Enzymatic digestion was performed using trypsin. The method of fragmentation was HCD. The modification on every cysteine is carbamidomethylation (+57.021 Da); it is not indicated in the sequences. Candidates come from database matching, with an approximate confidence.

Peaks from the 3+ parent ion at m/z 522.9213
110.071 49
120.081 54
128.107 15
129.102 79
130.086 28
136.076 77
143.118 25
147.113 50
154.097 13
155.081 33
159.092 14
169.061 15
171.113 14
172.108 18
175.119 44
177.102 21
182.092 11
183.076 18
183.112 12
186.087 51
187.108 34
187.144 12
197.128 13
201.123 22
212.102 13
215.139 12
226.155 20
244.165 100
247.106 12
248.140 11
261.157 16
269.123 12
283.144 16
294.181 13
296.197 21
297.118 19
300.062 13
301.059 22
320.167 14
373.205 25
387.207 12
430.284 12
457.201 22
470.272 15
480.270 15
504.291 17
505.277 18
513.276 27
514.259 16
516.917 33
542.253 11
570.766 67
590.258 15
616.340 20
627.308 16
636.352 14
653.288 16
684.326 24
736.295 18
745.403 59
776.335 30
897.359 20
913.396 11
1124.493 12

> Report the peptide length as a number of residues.
Length: 15 residues.

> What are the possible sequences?
QAGGLGGLHWCGEPK
Estimated confidence: 99%

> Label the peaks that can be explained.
[(147.113, "y1"), (244.165, "y2"), (373.205, "y3"), (187.108, "y3^2"), (590.258, "y5"), (776.335, "y6"), (913.396, "y7"), (457.201, "y7^2"), (542.253, "y9^2"), (570.766, "y10^2"), (627.308, "y11^2"), (684.326, "y13^2"), (129.102, "y1-18"), (130.086, "y1-17"), (226.155, "y2-18"), (182.092, "b2-18"), (183.076, "b2-17"), (297.118, "b4-17"), (636.352, "b8-18"), (387.207, "b9-18^2"), (653.288, "b13-18^2"), (172.108, "a2"), (516.917, "prec-18^3"), (143.118, "int GL-28"), (171.113, "int GL"), (186.087, "int AGG"), (110.071, "imm(H)"), (159.092, "imm(W)")]

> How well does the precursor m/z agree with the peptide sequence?
Computed m/z 522.9209, giving +0.7 ppm error.